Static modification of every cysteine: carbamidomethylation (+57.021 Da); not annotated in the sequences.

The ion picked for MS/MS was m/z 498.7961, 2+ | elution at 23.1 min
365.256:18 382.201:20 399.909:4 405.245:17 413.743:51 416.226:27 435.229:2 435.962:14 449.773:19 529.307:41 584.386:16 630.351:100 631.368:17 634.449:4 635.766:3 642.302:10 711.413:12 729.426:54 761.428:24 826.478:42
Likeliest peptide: VAPVTLPSGR - 0.99
PTMs: none
Elemental formula: C44H77N13O13
Error: +1.3 ppm
Intensity explained: 66%
Bonds covered: 5 of 9
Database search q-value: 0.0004
From protein: Uncharacterized protein (CHLRE_06g251400v5, A8HYN3)
Position in protein: 500-509
Organism: Chlamydomonas reinhardtii
Annotated peaks: 416.226: y4, 529.307: y5 +L, 630.351: y6 +T, 729.426: y7 +V, 826.478: y8 +P, 413.743: y8++, 711.413: y7-H2O

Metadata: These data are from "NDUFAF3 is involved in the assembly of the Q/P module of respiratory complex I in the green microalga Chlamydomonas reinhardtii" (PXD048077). The sample material stems from Chlamydomonas reinhardtii. Recorded for this sample: material: purified mitochondria; extract: immunoprecipitation eluate. Proteins were subjected to digestion with trypsin. The data come from Q Exactive.